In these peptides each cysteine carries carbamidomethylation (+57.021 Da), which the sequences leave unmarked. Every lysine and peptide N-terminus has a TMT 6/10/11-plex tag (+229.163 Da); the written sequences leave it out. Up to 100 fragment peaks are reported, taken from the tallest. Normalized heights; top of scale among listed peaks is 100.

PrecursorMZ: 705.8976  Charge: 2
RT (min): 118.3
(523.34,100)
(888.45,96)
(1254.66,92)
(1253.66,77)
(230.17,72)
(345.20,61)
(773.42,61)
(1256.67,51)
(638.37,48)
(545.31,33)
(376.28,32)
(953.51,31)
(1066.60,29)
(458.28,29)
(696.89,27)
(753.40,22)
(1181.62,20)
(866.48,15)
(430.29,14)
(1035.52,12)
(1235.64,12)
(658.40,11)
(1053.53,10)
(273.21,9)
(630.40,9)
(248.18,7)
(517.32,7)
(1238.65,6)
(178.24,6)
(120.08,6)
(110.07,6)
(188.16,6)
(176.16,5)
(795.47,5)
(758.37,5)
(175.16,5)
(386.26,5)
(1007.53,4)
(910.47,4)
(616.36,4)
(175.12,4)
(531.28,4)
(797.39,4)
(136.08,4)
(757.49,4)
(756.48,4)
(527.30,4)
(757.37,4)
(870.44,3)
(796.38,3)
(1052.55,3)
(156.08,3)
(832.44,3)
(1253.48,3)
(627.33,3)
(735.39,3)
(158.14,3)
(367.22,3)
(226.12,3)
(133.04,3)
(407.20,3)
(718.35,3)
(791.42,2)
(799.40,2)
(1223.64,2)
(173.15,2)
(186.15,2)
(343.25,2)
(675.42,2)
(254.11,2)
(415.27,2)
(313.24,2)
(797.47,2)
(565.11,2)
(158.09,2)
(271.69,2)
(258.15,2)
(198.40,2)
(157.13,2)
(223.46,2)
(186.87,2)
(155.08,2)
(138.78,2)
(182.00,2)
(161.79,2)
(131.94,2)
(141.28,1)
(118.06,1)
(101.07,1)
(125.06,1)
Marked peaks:
376.28 → y1
523.34 → y2
638.37 → y3
753.40 → y4
866.48 → y5
953.51 → y6
1066.60 → y7
345.20 → b1
458.28 → b2
545.31 → b3
658.40 → b4
773.42 → b5
888.45 → b6
1035.52 → b7
735.39 → y4-H2O
527.30 → b3-H2O
870.44 → b6-H2O
430.29 → a2
517.32 → a3
630.40 → a4
1007.53 → a7
696.89 → parent-H2O++
120.08 → immonium F
230.17 → whole tag
Assignment: DLSLDDFK
Chance of being right: 99%
Alternatives: none found
Formula: C58[13C]8H105N11[15N]2O20
Calculated mass: 1409.7808 Da
Explained intensity: 62%
Species: Felis catus
Measured neutral mass: 1409.781 Da
Order not fixed by the main ion series: none

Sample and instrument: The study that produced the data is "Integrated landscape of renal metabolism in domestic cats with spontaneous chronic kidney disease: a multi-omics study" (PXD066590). The sample was obtained from Felis catus. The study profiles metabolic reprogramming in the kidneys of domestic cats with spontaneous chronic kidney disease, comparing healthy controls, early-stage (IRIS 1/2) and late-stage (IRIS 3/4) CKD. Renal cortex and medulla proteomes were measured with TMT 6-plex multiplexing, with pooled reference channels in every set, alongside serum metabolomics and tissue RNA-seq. The sample: material: kidney medulla. Digested with trypsin. Instrument | Orbitrap Fusion Lumos.